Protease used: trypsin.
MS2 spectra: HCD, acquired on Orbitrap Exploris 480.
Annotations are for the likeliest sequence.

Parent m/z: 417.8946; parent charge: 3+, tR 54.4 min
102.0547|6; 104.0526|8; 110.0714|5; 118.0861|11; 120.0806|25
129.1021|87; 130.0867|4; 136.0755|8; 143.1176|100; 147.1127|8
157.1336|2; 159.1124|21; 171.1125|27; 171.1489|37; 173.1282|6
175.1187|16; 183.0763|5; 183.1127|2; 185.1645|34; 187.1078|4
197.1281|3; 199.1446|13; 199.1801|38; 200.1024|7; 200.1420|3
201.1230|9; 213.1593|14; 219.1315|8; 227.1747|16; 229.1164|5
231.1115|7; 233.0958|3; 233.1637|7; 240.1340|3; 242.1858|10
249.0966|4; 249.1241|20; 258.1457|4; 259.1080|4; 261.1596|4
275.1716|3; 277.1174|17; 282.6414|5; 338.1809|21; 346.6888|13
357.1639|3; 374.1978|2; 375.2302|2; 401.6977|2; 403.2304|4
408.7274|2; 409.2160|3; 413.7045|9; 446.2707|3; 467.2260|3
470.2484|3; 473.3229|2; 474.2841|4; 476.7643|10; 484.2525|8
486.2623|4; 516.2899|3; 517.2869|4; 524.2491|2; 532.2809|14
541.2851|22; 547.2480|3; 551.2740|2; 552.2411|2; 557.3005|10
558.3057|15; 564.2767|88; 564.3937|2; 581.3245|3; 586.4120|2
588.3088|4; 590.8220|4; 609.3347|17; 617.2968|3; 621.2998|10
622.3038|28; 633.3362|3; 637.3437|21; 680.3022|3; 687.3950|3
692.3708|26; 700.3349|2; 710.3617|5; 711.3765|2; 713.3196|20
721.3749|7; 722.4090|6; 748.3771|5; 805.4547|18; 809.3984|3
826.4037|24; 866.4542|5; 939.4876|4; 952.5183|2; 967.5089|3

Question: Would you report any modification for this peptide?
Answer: No reportable modification.

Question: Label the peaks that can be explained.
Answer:
102.0547  E immonium
120.0806  F immonium
136.0755  Y immonium
143.1176  a2
171.1125  b2
175.1187  y1
282.6414  y4²⁺
338.1809  y2
346.6888  y5²⁺
403.2304  y6²⁺
467.2260  y3
476.7643  y7²⁺
532.2809  y8-H2O²⁺
541.2851  y8²⁺
547.2480  y4-NH3
564.2767  y4
590.8220  y9²⁺
692.3708  y5
805.4547  y6
952.5183  y7

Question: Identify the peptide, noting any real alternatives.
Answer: AVEFLKPEYR
Probability correct: 0.99